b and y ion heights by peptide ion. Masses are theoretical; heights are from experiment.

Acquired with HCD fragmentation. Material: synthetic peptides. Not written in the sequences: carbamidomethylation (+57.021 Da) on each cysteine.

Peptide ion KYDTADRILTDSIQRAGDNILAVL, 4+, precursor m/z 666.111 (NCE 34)
- 132.10 ; intensité 191 = y1
- 231.17 ; intensité 191 = y2
- 292.17 ; intensité 18 = b2
- 302.21 ; intensité 11 = y3
- 407.19 ; intensité 15 = b3
- 482.25 ; intensité 6 = b8^2
- 508.24 ; intensité 4 = b4
- 538.79 ; intensité 15 = b9^2
- 589.31 ; intensité 13 = b10^2
- 646.83 ; intensité 44 = b11^2
- 674.01 ; intensité 80 = b18^3
- 690.34 ; intensité 28 = b12^2
- 694.30 ; intensité 12 = b6
- 712.02 ; intensité 999 = b19^3
- 746.89 ; intensité 15 = b13^2
- 749.72 ; intensité 625 = b20^3
- 787.41 ; intensité 134 = b21^3
- 811.09 ; intensité 68 = b22^3
- 888.97 ; intensité 14 = b15^2
- 924.48 ; intensité 6 = b16^2
- 1010.51 ; intensité 35 = b18^2
- 1067.53 ; intensité 416 = b19^2
- 1124.07 ; intensité 272 = b20^2
- 1180.61 ; intensité 45 = b21^2
- 1216.13 ; intensité 45 = b22^2

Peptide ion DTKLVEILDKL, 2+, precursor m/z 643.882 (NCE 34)
- 132.10 ; intensité 149 = y1
- 217.08 ; intensité 130 = b2
- 260.20 ; intensité 999 = y2
- 345.18 ; intensité 298 = b3
- 375.22 ; intensité 674 = y3
- 458.26 ; intensité 898 = b4
- 488.31 ; intensité 468 = y4
- 514.29 ; intensité 22 = b9^2
- 535.84 ; intensité 407 = y9^2
- 557.33 ; intensité 350 = b5
- 578.33 ; intensité 20 = b10^2
- 586.37 ; intensité 352 = y10^2
- 601.39 ; intensité 314 = y5
- 686.37 ; intensité 356 = b6
- 730.43 ; intensité 443 = y6
- 799.46 ; intensité 397 = b7
- 829.50 ; intensité 837 = y7
- 912.54 ; intensité 168 = b8
- 942.59 ; intensité 719 = y8
- 1027.57 ; intensité 212 = b9
- 1070.68 ; intensité 137 = y9
- 1155.66 ; intensité 25 = b10

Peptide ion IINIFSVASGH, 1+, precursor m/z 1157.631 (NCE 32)
- 156.08 ; intensité 384 = y1
- 213.10 ; intensité 205 = y2
- 227.18 ; intensité 137 = b2
- 300.13 ; intensité 322 = y3
- 341.22 ; intensité 999 = b3
- 371.17 ; intensité 491 = y4
- 454.30 ; intensité 304 = b4
- 470.24 ; intensité 219 = y5
- 557.27 ; intensité 342 = y6
- 601.37 ; intensité 78 = b5
- 688.40 ; intensité 74 = b6
- 704.34 ; intensité 268 = y7
- 787.47 ; intensité 40 = b7
- 817.42 ; intensité 64 = y8
- 858.51 ; intensité 42 = b8
- 931.46 ; intensité 102 = y9

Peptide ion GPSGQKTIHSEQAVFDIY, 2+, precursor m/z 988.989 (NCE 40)
- 155.08 ; intensité 967 = b2
- 182.08 ; intensité 626 = y1
- 242.11 ; intensité 600 = b3
- 295.17 ; intensité 225 = y2
- 299.14 ; intensité 263 = b4
- 427.19 ; intensité 346 = b5
- 453.74 ; intensité 425 = b9^2
- 497.26 ; intensité 464 = b10^2
- 555.29 ; intensité 264 = b6
- 561.78 ; intensité 721 = b11^2
- 625.81 ; intensité 999 = b12^2
- 656.33 ; intensité 243 = y5
- 656.34 ; intensité 243 = b7
- 661.32 ; intensité 667 = y11^2
- 661.33 ; intensité 667 = b13^2
- 710.86 ; intensité 199 = b14^2
- 769.42 ; intensité 416 = b8
- 906.48 ; intensité 584 = b9
- 993.51 ; intensité 181 = b10
- 1122.55 ; intensité 244 = b11
- 1321.64 ; intensité 145 = y11
- 1321.65 ; intensité 145 = b13

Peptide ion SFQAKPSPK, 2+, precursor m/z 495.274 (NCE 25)
- 147.11 ; intensité 73 = y1
- 235.11 ; intensité 601 = b2
- 244.17 ; intensité 278 = y2
- 331.20 ; intensité 49 = y3
- 363.17 ; intensité 351 = b3
- 378.22 ; intensité 812 = y7^2
- 422.22 ; intensité 23 = b8^2
- 428.25 ; intensité 512 = y4
- 434.20 ; intensité 256 = b4
- 451.76 ; intensité 419 = y8^2
- 556.35 ; intensité 299 = y5
- 562.30 ; intensité 50 = b5
- 627.38 ; intensité 999 = y6
- 659.35 ; intensité 29 = b6
- 746.38 ; intensité 169 = b7
- 755.44 ; intensité 967 = y7
- 843.44 ; intensité 24 = b8

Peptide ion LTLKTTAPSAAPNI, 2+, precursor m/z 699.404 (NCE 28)
- 132.10 ; intensité 3 = y1
- 215.14 ; intensité 14 = b2
- 246.14 ; intensité 72 = y2
- 328.22 ; intensité 2 = b3
- 343.20 ; intensité 999 = y3
- 413.76 ; intensité 4 = b8^2
- 414.23 ; intensité 109 = y4
- 456.32 ; intensité 12 = b4
- 457.27 ; intensité 12 = b9^2
- 485.27 ; intensité 5 = y5
- 492.79 ; intensité 26 = b10^2
- 528.31 ; intensité 29 = b11^2
- 557.37 ; intensité 15 = b5
- 572.30 ; intensité 4 = y6
- 576.83 ; intensité 11 = b12^2
- 592.34 ; intensité 2 = y12^2
- 633.86 ; intensité 4 = b13^2
- 642.86 ; intensité 2 = y13^2
- 658.41 ; intensité 19 = b6
- 669.36 ; intensité 96 = y7
- 729.45 ; intensité 113 = b7
- 740.39 ; intensité 18 = y8
- 826.50 ; intensité 6 = b8
- 913.54 ; intensité 15 = b9
- 984.57 ; intensité 56 = b10
- 1055.61 ; intensité 384 = b11
- 1070.58 ; intensité 8 = y11
- 1183.67 ; intensité 7 = y12
- 1266.71 ; intensité 5 = b13

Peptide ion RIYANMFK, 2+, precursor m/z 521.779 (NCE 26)
- 147.11 ; intensité 422 = y1
- 294.18 ; intensité 370 = y2
- 309.67 ; intensité 24 = b5^2
- 375.19 ; intensité 17 = b6^2
- 425.22 ; intensité 64 = y3
- 433.26 ; intensité 41 = b3
- 504.29 ; intensité 58 = b4
- 539.26 ; intensité 41 = y4
- 610.30 ; intensité 15 = y5
- 618.34 ; intensité 579 = b5
- 749.38 ; intensité 999 = b6
- 773.37 ; intensité 16 = y6
- 886.45 ; intensité 49 = y7
- 896.44 ; intensité 685 = b7

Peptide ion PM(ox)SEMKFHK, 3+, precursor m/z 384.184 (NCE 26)
- 147.11 ; intensité 999 = y1
- 245.10 ; intensité 108 = b2
- 280.17 ; intensité 508 = y4^2
- 284.17 ; intensité 197 = y2
- 345.69 ; intensité 258 = y5^2
- 431.24 ; intensité 284 = y3
- 453.73 ; intensité 250 = y7^2
- 461.17 ; intensité 291 = b4
- 527.25 ; intensité 458 = y8^2
- 559.34 ; intensité 93 = y4

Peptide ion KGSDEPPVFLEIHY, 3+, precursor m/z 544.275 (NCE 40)
- 182.08 ; intensité 52 = y1
- 186.12 ; intensité 15 = b2
- 259.12 ; intensité 22 = b5^2
- 307.64 ; intensité 82 = b6^2
- 319.14 ; intensité 939 = y2
- 356.17 ; intensité 16 = b7^2
- 388.18 ; intensité 157 = b4
- 432.22 ; intensité 175 = y3
- 517.23 ; intensité 999 = b5
- 561.27 ; intensité 166 = y4
- 614.28 ; intensité 770 = b6
- 674.35 ; intensité 171 = y5
- 810.40 ; intensité 266 = b8
- 821.42 ; intensité 192 = y6
- 920.49 ; intensité 34 = y7
- 957.47 ; intensité 64 = b9
- 1017.54 ; intensité 20 = y8

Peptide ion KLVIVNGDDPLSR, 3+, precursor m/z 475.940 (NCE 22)
- 175.12 ; intensité 35 = y1
- 236.65 ; intensité 744 = y4^2
- 242.19 ; intensité 52 = b2
- 262.15 ; intensité 142 = y2
- 277.21 ; intensité 39 = b5^2
- 294.16 ; intensité 163 = y5^2
- 334.23 ; intensité 51 = b6^2
- 341.25 ; intensité 184 = b3
- 351.67 ; intensité 21 = y6^2
- 362.74 ; intensité 55 = b7^2
- 375.24 ; intensité 216 = y3
- 380.19 ; intensité 26 = y7^2
- 420.25 ; intensité 27 = b8^2
- 437.21 ; intensité 136 = y8^2
- 454.34 ; intensité 548 = b4
- 472.29 ; intensité 999 = y4
- 477.77 ; intensité 31 = b9^2
- 486.74 ; intensité 26 = y9^2
- 526.29 ; intensité 22 = b10^2
- 553.41 ; intensité 481 = b5
- 587.31 ; intensité 358 = y5
- 667.45 ; intensité 74 = b6
- 702.34 ; intensité 120 = y6
- 724.47 ; intensité 54 = b7
- 759.36 ; intensité 255 = y7
- 839.50 ; intensité 74 = b8
- 873.41 ; intensité 121 = y8
- 954.53 ; intensité 181 = b9

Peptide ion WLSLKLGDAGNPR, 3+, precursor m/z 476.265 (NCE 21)
- 175.12 ; intensité 12 = y1
- 272.17 ; intensité 273 = y2
- 300.17 ; intensité 126 = b2
- 386.21 ; intensité 8 = y3
- 387.20 ; intensité 13 = b3
- 443.24 ; intensité 39 = y4
- 464.25 ; intensité 54 = y9^2
- 514.27 ; intensité 28 = y5
- 520.80 ; intensité 70 = y10^2
- 521.29 ; intensité 31 = b10^2
- 564.31 ; intensité 999 = y11^2
- 620.85 ; intensité 345 = y12^2
- 686.32 ; intensité 61 = y7
- 799.41 ; intensité 41 = y8

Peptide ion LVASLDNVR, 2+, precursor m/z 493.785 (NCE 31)
- 175.12 ; intensité 64 = y1
- 213.16 ; intensité 351 = b2
- 274.19 ; intensité 12 = y2
- 284.20 ; intensité 43 = b3
- 352.19 ; intensité 12 = y6^2
- 371.23 ; intensité 17 = b4
- 388.23 ; intensité 78 = y3
- 503.26 ; intensité 117 = y4
- 616.34 ; intensité 82 = y5
- 703.37 ; intensité 251 = y6
- 774.41 ; intensité 999 = y7
- 873.48 ; intensité 72 = y8